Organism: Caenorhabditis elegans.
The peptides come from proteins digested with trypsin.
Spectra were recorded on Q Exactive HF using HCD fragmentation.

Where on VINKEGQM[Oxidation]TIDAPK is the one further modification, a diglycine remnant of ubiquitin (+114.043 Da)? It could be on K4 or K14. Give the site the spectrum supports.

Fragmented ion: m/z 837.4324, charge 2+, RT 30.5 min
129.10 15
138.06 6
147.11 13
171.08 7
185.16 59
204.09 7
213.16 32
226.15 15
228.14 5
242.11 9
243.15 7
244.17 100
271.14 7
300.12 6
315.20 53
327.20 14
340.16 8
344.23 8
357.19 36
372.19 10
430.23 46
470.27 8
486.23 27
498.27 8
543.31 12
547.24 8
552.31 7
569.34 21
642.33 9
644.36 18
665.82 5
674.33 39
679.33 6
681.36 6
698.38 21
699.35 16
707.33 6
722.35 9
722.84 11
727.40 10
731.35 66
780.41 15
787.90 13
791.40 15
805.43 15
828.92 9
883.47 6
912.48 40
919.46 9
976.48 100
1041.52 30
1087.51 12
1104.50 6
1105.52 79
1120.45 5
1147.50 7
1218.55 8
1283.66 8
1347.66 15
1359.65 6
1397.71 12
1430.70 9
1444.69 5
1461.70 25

It is K4, and not K14, that fits y2 at 244.17, y9 at 976.48 and y10 at 1105.52. The modified site is K4, giving VINK[GG]EGQM[Oxidation]TIDAPK.

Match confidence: very strong
Ion assignments: 244.17 -> y2, 976.48 -> y9, 1105.52 -> y10, 731.35 -> y12++, 185.16 -> a2, 315.20 -> y3, 430.23 -> y4, 912.48 -> y9-CH4SO, 674.33 -> y11++, 357.19 -> NK[GG] internal, 213.16 -> b2, 1041.52 -> y10-CH4SO, 486.23 -> NK[GG]E internal, 1461.70 -> y12, 698.38 -> b5, 569.34 -> b4, 644.36 -> y6, 699.35 -> y12-CH4SO++, 805.43 -> prec-CH4SO++, 1347.66 -> y11, 226.15 -> y2-H2O, 129.10 -> y1-H2O, 791.40 -> y7, 327.20 -> b3, 787.90 -> y13++, 147.11 -> y1, 1087.51 -> y10-H2O, 543.31 -> y5, 1397.71 -> y12-CH4SO, 722.84 -> y12-NH3++, 727.40 -> y7-CH4SO, 372.19 -> K[GG]E internal, 722.35 -> y12-H2O++, 1430.70 -> b12, 919.46 -> y8, 642.33 -> y11-CH4SO++, 828.92 -> prec-NH3++, 1283.66 -> y11-CH4SO, 470.27 -> INK[GG] internal, 552.31 -> b4-NH3, 681.36 -> b5-NH3, 707.33 -> b12-NH3++, 1359.65 -> b11, 883.47 -> b7, 665.82 -> y11-NH3++, 228.14 -> IN internal